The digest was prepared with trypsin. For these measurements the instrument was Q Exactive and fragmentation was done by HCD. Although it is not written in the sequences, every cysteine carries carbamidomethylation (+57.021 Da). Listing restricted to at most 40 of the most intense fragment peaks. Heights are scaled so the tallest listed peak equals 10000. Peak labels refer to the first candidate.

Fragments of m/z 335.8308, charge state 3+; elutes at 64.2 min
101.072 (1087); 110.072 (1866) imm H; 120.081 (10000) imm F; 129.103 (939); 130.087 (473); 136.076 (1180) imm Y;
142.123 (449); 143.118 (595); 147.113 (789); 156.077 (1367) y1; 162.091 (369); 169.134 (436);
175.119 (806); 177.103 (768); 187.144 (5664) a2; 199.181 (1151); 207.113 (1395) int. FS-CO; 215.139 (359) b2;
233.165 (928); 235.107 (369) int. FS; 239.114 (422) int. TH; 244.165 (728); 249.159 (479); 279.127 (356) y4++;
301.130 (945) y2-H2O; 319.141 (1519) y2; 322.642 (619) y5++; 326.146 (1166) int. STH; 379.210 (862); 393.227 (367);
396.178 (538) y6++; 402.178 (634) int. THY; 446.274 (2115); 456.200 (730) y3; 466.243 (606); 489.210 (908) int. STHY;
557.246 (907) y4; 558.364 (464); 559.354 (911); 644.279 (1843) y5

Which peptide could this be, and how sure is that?
TLFSTHYH
Confidence in the match: 99%
Runners-up: none

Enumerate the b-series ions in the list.
b2.

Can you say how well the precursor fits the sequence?
The deviation from the calculated m/z of 335.8311 is -1.0 ppm.

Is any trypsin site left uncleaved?
Missed cleavages: none.

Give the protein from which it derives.
Probable DNA mismatch repair protein Msh6 (Msh6, Q9VUM0, Drosophila melanogaster), residues 1066 to 1073; it is shared, with other genes numbering 34.